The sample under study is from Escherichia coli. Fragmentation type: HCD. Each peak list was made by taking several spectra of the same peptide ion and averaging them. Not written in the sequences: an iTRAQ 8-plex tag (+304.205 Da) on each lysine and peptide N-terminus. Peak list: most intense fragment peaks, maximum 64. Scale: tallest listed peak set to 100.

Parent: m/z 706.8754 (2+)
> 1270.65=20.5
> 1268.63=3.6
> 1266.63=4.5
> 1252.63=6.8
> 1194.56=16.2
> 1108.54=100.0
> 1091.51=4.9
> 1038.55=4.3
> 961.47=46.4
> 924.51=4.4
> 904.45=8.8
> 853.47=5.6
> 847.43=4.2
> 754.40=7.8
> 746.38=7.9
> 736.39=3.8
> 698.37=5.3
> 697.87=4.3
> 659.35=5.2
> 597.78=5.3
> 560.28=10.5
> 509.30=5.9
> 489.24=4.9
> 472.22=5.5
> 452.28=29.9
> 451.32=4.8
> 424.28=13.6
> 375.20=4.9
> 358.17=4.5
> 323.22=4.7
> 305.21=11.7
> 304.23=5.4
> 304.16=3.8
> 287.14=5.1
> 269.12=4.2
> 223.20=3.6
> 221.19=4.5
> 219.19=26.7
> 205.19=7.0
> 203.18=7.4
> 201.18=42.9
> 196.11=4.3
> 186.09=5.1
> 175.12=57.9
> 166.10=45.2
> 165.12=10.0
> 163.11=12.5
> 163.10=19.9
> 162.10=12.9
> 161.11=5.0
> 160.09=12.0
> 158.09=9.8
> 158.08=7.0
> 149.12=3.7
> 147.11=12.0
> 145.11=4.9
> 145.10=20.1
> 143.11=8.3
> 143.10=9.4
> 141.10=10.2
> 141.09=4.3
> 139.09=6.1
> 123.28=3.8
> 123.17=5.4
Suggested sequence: FGGTSVANAER [very high, 99%]
Molecular formula: C53[13C]7H97N18[15N]O20 | Backbone bonds with an ion: 10 of 10 | Source protein: Bifunctional aspartokinase/homoserine dehydrogenase 1 (thrA, P00561) | Protein's organism: Escherichia coli | Stretches of unproven order: none
Assigned peaks:
> 1270.65=20.5 ?
> 1268.63=3.6 ?
> 1266.63=4.5 ?
> 1252.63=6.8 ?
> 1194.56=16.2 ?
> 1108.54=100.0 ?
> 1091.51=4.9 ?
> 1038.55=4.3 b8
> 961.47=46.4 y10
> 924.51=4.4 b7
> 904.45=8.8 y9
> 853.47=5.6 b6
> 847.43=4.2 y8
> 754.40=7.8 b5
> 746.38=7.9 y7
> 736.39=3.8 b5-18
> 698.37=5.3 precursor-17(2+)
> 697.87=4.3 precursor-18(2+)
> 659.35=5.2 y6
> 597.78=5.3 ?
> 560.28=10.5 y5
> 509.30=5.9 b2
> 489.24=4.9 y4
> 472.22=5.5 y4-17
> 452.28=29.9 b1
> 451.32=4.8 ?
> 424.28=13.6 a1
> 375.20=4.9 y3
> 358.17=4.5 y3-17
> 323.22=4.7 ?
> 305.21=11.7 tag ion
> 304.23=5.4 ?
> 304.16=3.8 y2
> 287.14=5.1 y2-17
> 269.12=4.2 ?
> 223.20=3.6 ?
> 221.19=4.5 ?
> 219.19=26.7 ?
> 205.19=7.0 ?
> 203.18=7.4 ?
> 201.18=42.9 ?
> 196.11=4.3 ?
> 186.09=5.1 ?
> 175.12=57.9 y1
> 166.10=45.2 ?
> 165.12=10.0 ?
> 163.11=12.5 ?
> 163.10=19.9 ?
> 162.10=12.9 ?
> 161.11=5.0 ?
> 160.09=12.0 ?
> 158.09=9.8 y1-17
> 158.08=7.0 ?
> 149.12=3.7 ?
> 147.11=12.0 ?
> 145.11=4.9 ?
> 145.10=20.1 ?
> 143.11=8.3 ?
> 143.10=9.4 ?
> 141.10=10.2 ?
> 141.09=4.3 ?
> 139.09=6.1 ?
> 123.28=3.8 ?
> 123.17=5.4 ?